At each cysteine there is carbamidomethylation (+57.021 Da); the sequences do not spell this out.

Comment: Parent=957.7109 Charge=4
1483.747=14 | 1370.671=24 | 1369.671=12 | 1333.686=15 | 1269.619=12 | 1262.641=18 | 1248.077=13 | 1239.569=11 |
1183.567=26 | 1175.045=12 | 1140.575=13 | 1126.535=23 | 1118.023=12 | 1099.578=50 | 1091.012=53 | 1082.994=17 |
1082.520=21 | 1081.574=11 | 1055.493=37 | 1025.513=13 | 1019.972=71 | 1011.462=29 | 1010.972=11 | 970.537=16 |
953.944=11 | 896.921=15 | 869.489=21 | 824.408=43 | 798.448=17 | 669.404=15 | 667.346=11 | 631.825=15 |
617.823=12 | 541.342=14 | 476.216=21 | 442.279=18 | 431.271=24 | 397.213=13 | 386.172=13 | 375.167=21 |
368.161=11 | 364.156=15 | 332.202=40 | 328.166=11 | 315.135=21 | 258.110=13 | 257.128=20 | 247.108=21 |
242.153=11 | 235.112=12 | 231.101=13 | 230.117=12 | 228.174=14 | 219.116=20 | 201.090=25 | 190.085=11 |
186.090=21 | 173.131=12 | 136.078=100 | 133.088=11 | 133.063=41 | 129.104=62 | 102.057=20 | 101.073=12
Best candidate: VKAEIQEATEYAENAAAPAVETLGHHVYDEDTQGGN (0.99)
Formula: C163H247N45O62
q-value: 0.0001
Fragment matches:
1483.747=14 (unknown) | 1370.671=24 (unknown) | 1369.671=12 (unknown) | 1333.686=15 (b(12)) | 1269.619=12 (unknown) | 1262.641=18 (b(11)) | 1248.077=13 (y(24)^2) | 1239.569=11 (y(24)-17^2) |
1183.567=26 (unknown) | 1175.045=12 (y(23)-17^2) | 1140.575=13 (unknown) | 1126.535=23 (y(22)^2) | 1118.023=12 (y(22)-17^2) | 1099.578=50 (b(10)) | 1091.012=53 (y(21)^2) | 1082.994=17 (unknown) |
1082.520=21 (unknown) | 1081.574=11 (b(10)-18) | 1055.493=37 (y(20)^2) | 1025.513=13 (unknown) | 1019.972=71 (y(19)^2) | 1011.462=29 (y(19)-17^2) | 1010.972=11 (y(19)-18^2) | 970.537=16 (b(9)) |
953.944=11 (unknown) | 896.921=15 (unknown) | 869.489=21 (b(8)) | 824.408=43 (b(15)^2) | 798.448=17 (b(7)) | 669.404=15 (b(6)) | 667.346=11 (b(12)^2) | 631.825=15 (b(11)^2) |
617.823=12 (unknown) | 541.342=14 (b(5)) | 476.216=21 (y(5)) | 442.279=18 (unknown) | 431.271=24 (unknown) | 397.213=13 (internal-PAVE) | 386.172=13 (internal-AENA) | 375.167=21 (y(4)) |
368.161=11 (unknown) | 364.156=15 (internal-EYA) | 332.202=40 (unknown) | 328.166=11 (internal-NAAA) | 315.135=21 (internal-AEN) | 258.110=13 (internal-QE) | 257.128=20 (internal-NAA) | 247.108=21 (y(3)) |
242.153=11 (internal-IQ) | 235.112=12 (internal-YA) | 231.101=13 (internal-TE) | 230.117=12 (internal-TQ) | 228.174=14 (b(2)) | 219.116=20 (unknown) | 201.090=25 (internal-AE) | 190.085=11 (y(2)) |
186.090=21 (internal-NA) | 173.131=12 (unknown) | 136.078=100 (imm. Y) | 133.088=11 (unknown) | 133.063=41 (y(1)) | 129.104=62 (unknown) | 102.057=20 (imm. E) | 101.073=12 (imm. Q)

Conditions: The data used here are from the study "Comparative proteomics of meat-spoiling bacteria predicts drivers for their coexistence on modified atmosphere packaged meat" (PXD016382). The sample: material: bacterial cells; medium: meat simulation medium; time: exponential growth phase. Protease for the digest: trypsin. Measured on Q Exactive HF-X (HCD).